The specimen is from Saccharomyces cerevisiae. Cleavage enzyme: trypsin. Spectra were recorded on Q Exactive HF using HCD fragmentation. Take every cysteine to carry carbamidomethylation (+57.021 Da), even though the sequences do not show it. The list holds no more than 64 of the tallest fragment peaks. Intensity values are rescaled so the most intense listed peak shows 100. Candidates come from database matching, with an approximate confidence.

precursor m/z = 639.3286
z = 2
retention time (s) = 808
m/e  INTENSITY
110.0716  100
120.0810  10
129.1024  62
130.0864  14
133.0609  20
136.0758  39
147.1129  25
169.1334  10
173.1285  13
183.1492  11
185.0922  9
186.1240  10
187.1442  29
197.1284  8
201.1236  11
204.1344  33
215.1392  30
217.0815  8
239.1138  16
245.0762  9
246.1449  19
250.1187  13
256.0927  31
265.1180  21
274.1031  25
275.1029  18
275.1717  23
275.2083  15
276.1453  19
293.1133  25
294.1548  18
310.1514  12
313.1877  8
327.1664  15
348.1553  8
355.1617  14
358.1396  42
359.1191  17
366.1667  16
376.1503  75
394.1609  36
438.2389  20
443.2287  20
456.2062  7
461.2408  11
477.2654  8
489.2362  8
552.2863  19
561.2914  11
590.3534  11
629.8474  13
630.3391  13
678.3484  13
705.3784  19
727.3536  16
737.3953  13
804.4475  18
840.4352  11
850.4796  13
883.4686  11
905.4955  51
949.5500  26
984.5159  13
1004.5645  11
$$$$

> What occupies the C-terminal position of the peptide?
K, lysine.

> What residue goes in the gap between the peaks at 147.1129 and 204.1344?
Taking the difference yields 57.0215, in agreement with glycine (G), residue mass 57.0215.

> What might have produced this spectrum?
{"GVHTGQFIYAGK": "good, 90%"}

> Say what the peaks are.
- immonium H, 110.07
- a(2), 129.10
- immonium Y, 136.08
- y(2), 204.13
- y(1), 147.11
- y(3), 275.17
- y(4), 438.24
- b(3)-H2O, 276.15
- y(10)-H2O²⁺, 552.29
- b(3), 294.15
- b(7), 727.35
- y(1)-NH3, 130.09
- y(9), 984.52
- b(8), 840.44
- y(10)²⁺, 561.29
- y(8), 883.47
- immonium F, 120.08
- y(2)-H2O, 186.12

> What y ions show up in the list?
y1, y2, y3, y4, y8, y9 and y10.

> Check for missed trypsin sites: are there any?
Missed cleavages: none.

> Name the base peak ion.
m/z 110.0716 is identified as immonium H, representing the immonium ion of histidine.